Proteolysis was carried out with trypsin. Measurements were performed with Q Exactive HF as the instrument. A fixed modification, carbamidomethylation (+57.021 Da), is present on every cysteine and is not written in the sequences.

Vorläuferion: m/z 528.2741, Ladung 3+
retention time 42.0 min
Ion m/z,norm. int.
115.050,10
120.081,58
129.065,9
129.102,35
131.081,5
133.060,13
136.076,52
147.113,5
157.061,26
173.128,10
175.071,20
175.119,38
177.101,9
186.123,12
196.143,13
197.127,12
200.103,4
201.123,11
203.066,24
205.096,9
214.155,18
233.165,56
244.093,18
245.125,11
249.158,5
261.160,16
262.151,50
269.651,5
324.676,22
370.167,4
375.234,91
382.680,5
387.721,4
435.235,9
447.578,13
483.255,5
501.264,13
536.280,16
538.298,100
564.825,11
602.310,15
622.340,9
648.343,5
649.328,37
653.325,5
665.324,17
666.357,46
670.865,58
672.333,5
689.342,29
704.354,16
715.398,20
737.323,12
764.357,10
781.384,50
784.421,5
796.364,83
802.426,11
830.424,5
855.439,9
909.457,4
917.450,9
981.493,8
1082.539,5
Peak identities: 175.119 y1, 262.151 y2, 375.234 y3, 538.298 y4, 269.651 y4^2, 666.357 y5, 781.384 y6, 981.493 y8, 1082.539 y9, 203.066 b2, 501.264 b5, 602.310 b6, 689.342 b7, 802.426 b8, 917.450 b9, 245.125 y2-NH3, 648.343 y5-H2O, 649.328 y5-NH3, 324.676 y5-H2O^2, 764.357 y6-NH3, 382.680 y6-NH3^2, 370.167 b4-H2O, 483.255 b5-H2O, 784.421 b8-H2O, 175.071 a2, 173.128 SL-CO internal, 186.123 GK internal, 201.123 SL internal, 244.093 DQ internal, 136.076 imm Y
Best match: SDGKLTSLDQYISR (almost certain)
Elemental formula: C67H111N19O25
Monoisotopic mass: 1581.7999 Da
Matched intensity: 55%
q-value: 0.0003
Measured neutral mass: 1581.800 Da
Order taken from the database: S1-D2, G3-L5